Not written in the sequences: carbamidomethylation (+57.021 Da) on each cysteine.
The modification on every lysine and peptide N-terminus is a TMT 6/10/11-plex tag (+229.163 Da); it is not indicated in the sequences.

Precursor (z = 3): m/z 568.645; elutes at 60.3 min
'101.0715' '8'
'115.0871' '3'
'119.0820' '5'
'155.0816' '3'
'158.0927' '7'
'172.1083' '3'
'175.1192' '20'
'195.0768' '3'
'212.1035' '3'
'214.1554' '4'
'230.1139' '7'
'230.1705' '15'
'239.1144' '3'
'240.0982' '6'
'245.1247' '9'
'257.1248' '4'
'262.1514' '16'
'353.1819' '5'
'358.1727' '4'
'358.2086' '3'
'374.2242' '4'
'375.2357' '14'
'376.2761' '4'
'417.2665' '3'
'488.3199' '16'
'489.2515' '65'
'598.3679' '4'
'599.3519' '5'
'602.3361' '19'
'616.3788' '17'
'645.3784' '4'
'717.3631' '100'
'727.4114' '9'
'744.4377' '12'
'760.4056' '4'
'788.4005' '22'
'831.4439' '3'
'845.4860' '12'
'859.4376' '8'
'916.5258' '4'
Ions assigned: 101.07 [imm. Q] | 158.09 [y1-NH3+] | 175.12 [y1+] | 212.10 [int TQ-H2O] | 230.11 [int TQ] | 230.17 [cleaved tag] | 245.12 [y2-NH3+] | 257.12 [int QQ] | 262.15 [y2+] | 358.17 [int TQQ] | 358.21 [y3-NH3+] | 374.22 [b2+] | 375.24 [y3+] | 488.32 [y4+] | 489.25 [b3+] | 598.37 [y5-H2O+] | 599.35 [y5-NH3+] | 602.34 [b4+] | 616.38 [y5+] | 717.36 [b5+] | 727.41 [y6-NH3+] | 744.44 [y6+] | 760.41 [a6+] | 788.40 [b6+] | 831.44 [a7+] | 845.49 [y7+] | 859.44 [b7+] | 916.53 [y8+]
Suggested sequence: GSDLDAATQQLLSR
Estimated confidence: 99%
PTMs: only the fixed ones
Chemical formula: C68[13C]4H123N20[15N]O26
Bond coverage: 12 of 13
From protein: ATP synthase F(1) complex subunit alpha, mitochondrial (Atp5f1a, Q03265)
Protein positions: 450-463
Protein's organism: Mus musculus
Cleavage: one end was not made by the enzyme
Residues the ladder does not order: G1-S2

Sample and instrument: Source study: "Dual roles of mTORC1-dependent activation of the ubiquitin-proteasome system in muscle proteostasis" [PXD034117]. Sample species: Mus musculus. Protease: trypsin. Instrument: Q Exactive HF.